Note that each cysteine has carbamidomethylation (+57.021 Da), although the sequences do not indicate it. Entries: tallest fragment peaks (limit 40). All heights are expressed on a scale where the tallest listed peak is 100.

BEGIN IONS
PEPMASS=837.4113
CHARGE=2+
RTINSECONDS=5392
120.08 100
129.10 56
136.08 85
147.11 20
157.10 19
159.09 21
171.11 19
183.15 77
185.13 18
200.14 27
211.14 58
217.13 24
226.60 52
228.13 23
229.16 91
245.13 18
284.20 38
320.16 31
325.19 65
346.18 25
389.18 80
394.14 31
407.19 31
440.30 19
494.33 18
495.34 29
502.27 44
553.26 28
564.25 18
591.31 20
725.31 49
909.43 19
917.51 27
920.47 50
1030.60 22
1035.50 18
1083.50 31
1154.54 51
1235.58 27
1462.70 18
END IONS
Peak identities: 147.11 y1, 553.26 y5, 725.31 y7, 909.43 y9, 1083.50 y11, 1154.54 y12, 157.10 b1, 320.16 b2, 407.19 b3, 591.31 b5, 389.18 b3-H2O, 502.27 b4-H2O, 129.10 a1, 171.11 IG internal, 185.13 IA internal, 120.08 Imm-F, 136.08 Imm-Y
What it could be: {"(carb)-LYSIASSAIGDFGDSK": 0.90}
Molecular formula: C73H112N18O27 | Error: +8.1 ppm | Matched intensity: 47% | Precursor neutral mass: 1672.808 Da | Residues the ladder does not order: A8-I9, G10-D11, F12-S15

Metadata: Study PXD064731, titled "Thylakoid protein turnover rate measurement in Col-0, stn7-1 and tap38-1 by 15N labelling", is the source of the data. The origin of the sample is Arabidopsis thaliana. Sample conditions: strain: Col-0; genotype: wild type; treatment: 15N metabolic labelling. The peptides result from digestion with trypsin. MS instrument: Orbitrap Exploris 240 | fragmentation: HCD.